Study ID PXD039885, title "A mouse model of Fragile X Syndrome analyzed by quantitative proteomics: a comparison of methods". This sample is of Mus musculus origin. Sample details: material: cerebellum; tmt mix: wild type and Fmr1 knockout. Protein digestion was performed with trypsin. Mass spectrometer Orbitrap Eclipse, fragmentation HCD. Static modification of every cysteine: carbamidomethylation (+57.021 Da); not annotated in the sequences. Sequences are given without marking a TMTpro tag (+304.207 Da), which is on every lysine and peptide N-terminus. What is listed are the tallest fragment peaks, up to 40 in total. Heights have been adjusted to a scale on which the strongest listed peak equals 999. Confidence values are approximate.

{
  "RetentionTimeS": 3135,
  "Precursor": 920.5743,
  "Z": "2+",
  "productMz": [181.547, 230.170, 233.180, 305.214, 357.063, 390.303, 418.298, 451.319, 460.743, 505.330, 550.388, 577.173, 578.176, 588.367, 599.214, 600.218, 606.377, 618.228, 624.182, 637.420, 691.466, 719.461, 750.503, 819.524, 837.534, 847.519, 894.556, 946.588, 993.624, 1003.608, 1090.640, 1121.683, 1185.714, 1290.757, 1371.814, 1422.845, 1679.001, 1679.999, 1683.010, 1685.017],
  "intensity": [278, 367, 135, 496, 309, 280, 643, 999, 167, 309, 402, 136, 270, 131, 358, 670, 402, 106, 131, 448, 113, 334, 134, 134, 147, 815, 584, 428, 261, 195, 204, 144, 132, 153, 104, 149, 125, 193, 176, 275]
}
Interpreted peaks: {"intact tag": 305.214, "a1": 390.303, "b1": 418.298, "y1": 451.319, "b2": 505.330, "y2": 550.388, "b3-H2O": 588.367, "b3": 606.377, "y3": 637.420, "a4": 691.466, "b4": 719.461, "y4": 750.503, "y5-H2O": 819.524, "y5": 837.534, "b5": 847.519, "y6": 894.556, "b6": 946.588, "y7": 993.624, "b7": 1003.608, "b8": 1090.640, "y8": 1121.683, "b9-H2O": 1185.714, "b10": 1290.757, "b11-H2O": 1371.814, "y11": 1422.845}
Best candidate: LSTLQVGSLSVK - 0.99
Mods: only the fixed ones
Chemical formula: C70[13C]14H148N16[15N]4O24
Monoisotopic mass: 1839.1326 Da
Error: +0.8 ppm
Share of listed intensity explained: 69%
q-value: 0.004
Protein match: Hydroxyacylglutathione hydrolase, mitochondrial (Hagh, Q99KB8)
Cleavage: one end was not made by the enzyme
Order not shown by the fragments: none